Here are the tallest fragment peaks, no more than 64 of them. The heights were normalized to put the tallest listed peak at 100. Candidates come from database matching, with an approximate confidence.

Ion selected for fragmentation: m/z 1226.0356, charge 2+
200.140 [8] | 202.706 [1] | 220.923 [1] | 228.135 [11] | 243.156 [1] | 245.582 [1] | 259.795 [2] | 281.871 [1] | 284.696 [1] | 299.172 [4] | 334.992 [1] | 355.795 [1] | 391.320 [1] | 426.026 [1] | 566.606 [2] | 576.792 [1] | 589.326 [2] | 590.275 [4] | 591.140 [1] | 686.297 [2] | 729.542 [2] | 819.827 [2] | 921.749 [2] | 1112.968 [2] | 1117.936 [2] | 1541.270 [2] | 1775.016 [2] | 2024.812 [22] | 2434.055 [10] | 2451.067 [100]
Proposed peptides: {"NLAKPGVTSTSDSEDEDDQEGEK": 0.60}
Peaks accounted for:
200.140 [8] "a2" | 202.706 [1] "none" | 220.923 [1] "none" | 228.135 [11] "b2" | 243.156 [1] "none" | 245.582 [1] "none" | 259.795 [2] "none" | 281.871 [1] "none" | 284.696 [1] "none" | 299.172 [4] "b3" | 334.992 [1] "none" | 355.795 [1] "none" | 391.320 [1] "none" | 426.026 [1] "none" | 566.606 [2] "none" | 576.792 [1] "none" | 589.326 [2] "none" | 590.275 [4] "y5" | 591.140 [1] "none" | 686.297 [2] "none" | 729.542 [2] "none" | 819.827 [2] "none" | 921.749 [2] "none" | 1112.968 [2] "none" | 1117.936 [2] "none" | 1541.270 [2] "none" | 1775.016 [2] "none" | 2024.812 [22] "y19" | 2434.055 [10] "none" | 2451.067 [100] "precursor"

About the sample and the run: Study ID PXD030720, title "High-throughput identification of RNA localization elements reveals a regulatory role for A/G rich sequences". Sample: Mus musculus. The sample: material: RNA pull-down eluate from differentiated neuronal cell lysate; extract: desthiobiotinylated RNA affinity purification. Proteins were proteolysed with trypsin. The instrument in this experiment was Q Exactive HF. Peaks come from MaxQuant's processed lists, in which most multiply charged fragments are given as 1+.